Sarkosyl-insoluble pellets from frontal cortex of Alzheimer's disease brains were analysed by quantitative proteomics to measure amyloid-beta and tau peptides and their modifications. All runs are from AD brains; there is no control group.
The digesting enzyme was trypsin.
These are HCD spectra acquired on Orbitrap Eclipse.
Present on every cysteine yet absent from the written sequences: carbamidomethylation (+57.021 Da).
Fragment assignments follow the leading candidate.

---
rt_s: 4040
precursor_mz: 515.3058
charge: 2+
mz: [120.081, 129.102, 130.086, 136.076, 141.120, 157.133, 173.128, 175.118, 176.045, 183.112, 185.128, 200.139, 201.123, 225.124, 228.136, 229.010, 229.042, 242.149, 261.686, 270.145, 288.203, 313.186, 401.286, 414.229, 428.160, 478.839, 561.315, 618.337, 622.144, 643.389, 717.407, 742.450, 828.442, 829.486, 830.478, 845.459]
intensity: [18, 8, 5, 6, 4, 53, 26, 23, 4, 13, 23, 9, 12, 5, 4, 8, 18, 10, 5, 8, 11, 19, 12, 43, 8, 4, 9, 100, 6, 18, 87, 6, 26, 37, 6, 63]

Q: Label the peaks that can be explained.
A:
m/z 175.118: y1 +R
m/z 288.203: y2 +I
m/z 401.286: y3 +L
m/z 643.389: y5 +QN
m/z 742.450: y6 +V
m/z 829.486: y7 +S
m/z 201.123: b2 +SL
m/z 183.112: b2-H2O
m/z 270.145: b3-H2O
m/z 173.128: a2

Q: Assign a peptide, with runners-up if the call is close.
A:
1. SLSVQNLIR, probability 0.99

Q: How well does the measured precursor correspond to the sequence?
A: Calculated m/z: 515.3062; error: -0.8 ppm.

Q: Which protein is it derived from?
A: Potassium voltage-gated channel subfamily KQT member 5 (KCNQ5, Q9NR82), residues 829 to 837.

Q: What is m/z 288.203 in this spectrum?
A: The peak at m/z 288.203 belongs to y2, i.e. the last 2 residues (IR), charge 1+.

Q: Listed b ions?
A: b2.